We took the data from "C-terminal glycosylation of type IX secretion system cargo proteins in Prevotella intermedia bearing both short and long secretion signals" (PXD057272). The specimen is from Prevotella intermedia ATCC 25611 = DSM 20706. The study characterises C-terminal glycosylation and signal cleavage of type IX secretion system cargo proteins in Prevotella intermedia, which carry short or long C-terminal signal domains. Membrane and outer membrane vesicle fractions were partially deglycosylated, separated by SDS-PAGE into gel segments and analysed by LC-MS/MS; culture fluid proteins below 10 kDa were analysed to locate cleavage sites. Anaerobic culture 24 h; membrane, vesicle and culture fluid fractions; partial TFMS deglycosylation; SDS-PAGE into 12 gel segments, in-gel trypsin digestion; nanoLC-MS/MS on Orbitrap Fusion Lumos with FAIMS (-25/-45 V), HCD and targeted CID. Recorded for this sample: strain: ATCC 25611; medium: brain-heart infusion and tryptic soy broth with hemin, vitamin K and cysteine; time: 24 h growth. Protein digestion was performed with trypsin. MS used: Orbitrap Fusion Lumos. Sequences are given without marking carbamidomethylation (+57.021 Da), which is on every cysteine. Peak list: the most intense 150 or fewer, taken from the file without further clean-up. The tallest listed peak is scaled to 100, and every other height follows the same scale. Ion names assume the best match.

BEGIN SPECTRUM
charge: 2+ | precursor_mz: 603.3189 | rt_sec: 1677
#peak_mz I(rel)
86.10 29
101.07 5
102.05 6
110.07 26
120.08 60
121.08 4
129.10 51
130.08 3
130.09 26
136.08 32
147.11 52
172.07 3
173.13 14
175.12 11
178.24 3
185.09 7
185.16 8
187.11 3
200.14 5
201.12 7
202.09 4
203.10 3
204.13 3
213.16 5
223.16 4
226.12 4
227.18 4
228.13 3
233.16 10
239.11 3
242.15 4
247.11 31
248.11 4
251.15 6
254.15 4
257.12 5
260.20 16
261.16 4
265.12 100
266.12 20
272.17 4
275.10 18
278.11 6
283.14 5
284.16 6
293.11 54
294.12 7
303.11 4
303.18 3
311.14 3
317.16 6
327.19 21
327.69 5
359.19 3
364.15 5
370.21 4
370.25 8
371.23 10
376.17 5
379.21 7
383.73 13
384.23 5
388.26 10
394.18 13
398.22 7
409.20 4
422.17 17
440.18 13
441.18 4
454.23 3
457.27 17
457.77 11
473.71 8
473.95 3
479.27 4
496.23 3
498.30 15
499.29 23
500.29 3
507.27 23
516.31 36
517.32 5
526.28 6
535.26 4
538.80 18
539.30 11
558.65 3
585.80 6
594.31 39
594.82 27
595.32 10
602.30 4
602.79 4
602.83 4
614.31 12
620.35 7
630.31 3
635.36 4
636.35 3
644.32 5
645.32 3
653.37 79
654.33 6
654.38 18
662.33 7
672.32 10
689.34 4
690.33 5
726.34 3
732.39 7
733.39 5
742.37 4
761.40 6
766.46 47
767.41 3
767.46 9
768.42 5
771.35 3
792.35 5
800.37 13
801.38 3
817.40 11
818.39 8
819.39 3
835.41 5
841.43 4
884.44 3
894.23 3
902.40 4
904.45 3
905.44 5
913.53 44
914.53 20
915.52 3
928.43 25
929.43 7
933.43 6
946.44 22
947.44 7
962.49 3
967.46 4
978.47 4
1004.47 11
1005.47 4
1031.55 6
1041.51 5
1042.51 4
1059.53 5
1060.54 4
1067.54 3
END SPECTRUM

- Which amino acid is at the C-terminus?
  Residue: lysine (K).

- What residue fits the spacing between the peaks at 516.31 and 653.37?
  The residue mass of histidine (H) is 137.06, which matches the gap of 137.06.

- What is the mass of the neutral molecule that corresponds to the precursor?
  The expression (m/z − 1.00728) × 2 evaluates to 1204.623 Da.

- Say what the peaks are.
  265.12 a2 | 653.37 y5 | 120.08 imm. F | 293.11 b2 | 147.11 y1 | 129.10 y1-H2O | 766.46 y6 | 913.53 y7 | 594.31 prec-H2O 2+ | 516.31 y4 | 136.08 imm. Y | 86.10 imm. L/I | 594.82 prec-H2O 2+ iso1 | 130.09 y1-NH3 | 110.07 imm. H | 928.43 b7-H2O | 499.29 y4-NH3 | 507.27 int LHQQ | 946.44 b7 | 327.19 y5 2+ | 266.12 int HQ | 914.53 y7 iso1 | 538.80 y8 2+ | 654.38 y5 iso1 | 275.10 b2-H2O | 422.17 b3-H2O | 457.27 y7 2+ | 260.20 y2 | 498.30 y4-H2O | 800.37 b6-H2O | 440.18 b3 | 383.73 y6 2+ | 394.18 int HQQ | 539.30 y8 2+ iso1 | 457.77 y7 2+ iso1 | 388.26 y3 | 595.32 prec-H2O 2+ iso2 | 371.23 y3-NH3 | 233.16 int FL-CO | 672.32 b5-H2O | 767.46 y6 iso1 | 818.39 b6 | 370.25 y3-H2O | 929.43 b7-H2O iso1 | 398.22 int FLH | 379.21 int LHQ | 947.44 b7 iso1 | 662.33 a5 | 294.12 b2 iso1 | 251.15 int LH | 526.28 int FLHQ | 102.05 a1 | 283.14 int YF-CO | 517.32 y4 iso1 | 384.23 y6 2+ iso1 | 101.07 imm. Q | 327.69 y5 2+ iso1 | 1059.53 b8 | 1041.51 b8-H2O | 257.12 int QQ | 690.33 b5 | 1060.54 b8 iso1 | 1042.51 b8-H2O iso1 | 121.08 imm. F iso1 | 242.15 int QI | 441.18 b3 iso1 | 535.26 b4-H2O | 370.21 int QQI | 223.16 int LH-CO | 261.16 int FL | 636.35 y5-NH3 | 311.14 int YF | 819.39 b6 iso1 | 915.52 y7 iso2 | 500.29 y4-NH3 iso1 | 801.38 b6-H2O iso1

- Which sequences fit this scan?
  1. EYFLHQQIK [0.99]